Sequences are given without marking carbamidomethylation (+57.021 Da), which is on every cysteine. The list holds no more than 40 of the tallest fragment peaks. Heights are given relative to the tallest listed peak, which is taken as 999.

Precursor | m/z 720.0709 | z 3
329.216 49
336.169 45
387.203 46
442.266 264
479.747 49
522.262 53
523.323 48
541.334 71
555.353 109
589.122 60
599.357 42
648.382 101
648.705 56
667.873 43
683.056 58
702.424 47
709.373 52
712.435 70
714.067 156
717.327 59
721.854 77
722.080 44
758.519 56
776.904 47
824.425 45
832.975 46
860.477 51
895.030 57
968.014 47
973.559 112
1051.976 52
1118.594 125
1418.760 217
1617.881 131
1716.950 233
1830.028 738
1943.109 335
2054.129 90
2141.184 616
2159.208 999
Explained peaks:
- 442.266: b4
- 523.323: b5-H2O
- 541.334: b5
- 599.357: int LVK(lac)W
- 714.067: precursor-H2O^3
- 1118.594: y10
- 1617.881: y13
- 1716.950: y14
- 1830.028: y15
- 1943.109: y16
Putative peptide: NTILVK(lac)WLPQNDLLGHPK [40%]

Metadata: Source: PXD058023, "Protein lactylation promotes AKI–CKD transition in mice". Organism(s): Mus musculus. Experimental condition: material: kidney. Protease for the digest: trypsin. Run on timsTOF Pro. The software merged each recognised isotope cluster into one peak at charge 1.